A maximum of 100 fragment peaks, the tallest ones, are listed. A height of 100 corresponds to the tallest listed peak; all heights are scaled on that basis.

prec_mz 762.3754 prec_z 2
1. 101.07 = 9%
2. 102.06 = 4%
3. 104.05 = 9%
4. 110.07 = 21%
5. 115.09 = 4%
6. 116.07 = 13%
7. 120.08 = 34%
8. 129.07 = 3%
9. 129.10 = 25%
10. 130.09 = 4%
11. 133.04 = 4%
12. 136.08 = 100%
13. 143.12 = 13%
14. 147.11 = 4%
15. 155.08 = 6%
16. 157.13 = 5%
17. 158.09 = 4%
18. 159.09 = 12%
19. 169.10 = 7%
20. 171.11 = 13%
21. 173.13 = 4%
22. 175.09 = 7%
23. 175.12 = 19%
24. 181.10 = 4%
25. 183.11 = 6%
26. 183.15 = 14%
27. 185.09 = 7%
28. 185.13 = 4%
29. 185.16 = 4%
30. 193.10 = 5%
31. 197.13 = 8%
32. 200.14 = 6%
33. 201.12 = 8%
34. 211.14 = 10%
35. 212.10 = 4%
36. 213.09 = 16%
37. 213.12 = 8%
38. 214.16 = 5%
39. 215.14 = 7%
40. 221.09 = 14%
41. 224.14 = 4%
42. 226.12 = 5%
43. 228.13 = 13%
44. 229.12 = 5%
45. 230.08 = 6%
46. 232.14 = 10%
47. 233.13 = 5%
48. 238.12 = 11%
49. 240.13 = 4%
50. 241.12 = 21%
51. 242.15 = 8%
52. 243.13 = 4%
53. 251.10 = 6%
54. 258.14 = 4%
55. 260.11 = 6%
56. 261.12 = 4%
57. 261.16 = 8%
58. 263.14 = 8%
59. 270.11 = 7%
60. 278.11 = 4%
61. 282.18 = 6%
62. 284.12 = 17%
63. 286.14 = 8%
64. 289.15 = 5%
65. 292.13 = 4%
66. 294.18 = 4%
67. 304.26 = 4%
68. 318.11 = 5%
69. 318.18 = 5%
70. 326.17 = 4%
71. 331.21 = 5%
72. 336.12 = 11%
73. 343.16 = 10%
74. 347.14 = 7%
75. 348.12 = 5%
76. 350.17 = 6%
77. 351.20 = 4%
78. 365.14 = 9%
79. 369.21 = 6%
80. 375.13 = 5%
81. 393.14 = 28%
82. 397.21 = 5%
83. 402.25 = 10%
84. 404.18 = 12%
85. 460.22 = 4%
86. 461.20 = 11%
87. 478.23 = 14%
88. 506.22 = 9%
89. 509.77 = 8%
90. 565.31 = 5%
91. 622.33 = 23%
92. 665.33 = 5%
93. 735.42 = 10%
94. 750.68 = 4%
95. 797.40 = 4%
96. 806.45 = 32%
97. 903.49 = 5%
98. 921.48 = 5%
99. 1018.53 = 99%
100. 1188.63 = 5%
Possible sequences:
  GDYGLPDALGYAVGR (confidence 0.99)
Chemical formula: C68H102N18O22 | Calculated monoisotopic mass: 1522.7416 Da | Error: -3.5 ppm | Explained intensity: 45% | Bond coverage: 12 of 14 | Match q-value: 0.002 | Precursor neutral mass: 1522.736 Da | Order not fixed by the main ion series: G1-Y3
Matched peaks:
175.12: y1
232.14: y2
331.21: y3
402.25: y4
565.31: y5
622.33: y6
735.42: y7
806.45: y8
921.48: y9
1018.53: y10
509.77: y10^2
1188.63: y12
336.12: b3
393.14: b4
506.22: b5
158.09: y1-NH3
318.11: b3-H2O
375.13: b4-H2O
365.14: a4
478.23: a5
228.13: internal-AVG
242.15: internal-ALG
284.12: internal-PDA
292.13: internal-GYA
326.17: internal-LPD
397.21: internal-LPDA
136.08: imm Y

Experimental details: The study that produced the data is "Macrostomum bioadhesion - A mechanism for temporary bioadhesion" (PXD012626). The sample was taken from Macrostomum lignano. The study identifies the proteins behind temporary adhesion in the flatworm Macrostomum lignano. Adhesive footprints from intact and tail-amputated worms, deglycosylated tail tissue, and lectin PNA pull-downs with blocked-lectin controls were analysed by LC-MS/MS after digestion with different proteases. Conditions of this sample: strain: DV1. Digestion of the proteins employed trypsin. Run on Q Exactive, fragmented with HCD.